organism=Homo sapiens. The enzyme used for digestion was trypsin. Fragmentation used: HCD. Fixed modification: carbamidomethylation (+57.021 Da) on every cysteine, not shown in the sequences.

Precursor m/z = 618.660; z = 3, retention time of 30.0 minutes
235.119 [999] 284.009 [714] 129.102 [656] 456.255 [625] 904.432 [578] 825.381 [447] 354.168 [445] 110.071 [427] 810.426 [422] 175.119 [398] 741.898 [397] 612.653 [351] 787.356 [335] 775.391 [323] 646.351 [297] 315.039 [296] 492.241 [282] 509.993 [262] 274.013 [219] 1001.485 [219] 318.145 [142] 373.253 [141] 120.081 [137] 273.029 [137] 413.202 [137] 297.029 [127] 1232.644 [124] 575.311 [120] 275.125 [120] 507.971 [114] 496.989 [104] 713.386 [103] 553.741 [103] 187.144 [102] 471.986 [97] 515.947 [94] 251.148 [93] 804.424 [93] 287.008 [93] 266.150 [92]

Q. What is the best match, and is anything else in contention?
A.
1) HPHHLSLKEEASDVVR (prob. 98%)

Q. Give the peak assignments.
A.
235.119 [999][b2] 284.009 [714][none] 129.102 [656][none] 456.255 [625][none] 904.432 [578][y8] 825.381 [447][none] 354.168 [445][b3-H2O] 110.071 [427][Imm-H] 810.426 [422][y14^2] 175.119 [398][y1] 741.898 [397][y13^2] 612.653 [351][prec-H2O^3] 787.356 [335][none] 775.391 [323][y7] 646.351 [297][y6] 315.039 [296][none] 492.241 [282][none] 509.993 [262][none] 274.013 [219][none] 1001.485 [219][none] 318.145 [142][none] 373.253 [141][y3] 120.081 [137][none] 273.029 [137][none] 413.202 [137][none] 297.029 [127][none] 1232.644 [124][y11] 575.311 [120][y5] 275.125 [120][int HH] 507.971 [114][none] 496.989 [104][none] 713.386 [103][none] 553.741 [103][none] 187.144 [102][none] 471.986 [97][none] 515.947 [94][none] 251.148 [93][int HL] 804.424 [93][b7-H2O] 287.008 [93][none] 266.150 [92][none]

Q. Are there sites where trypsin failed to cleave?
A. The count is 1, after K8.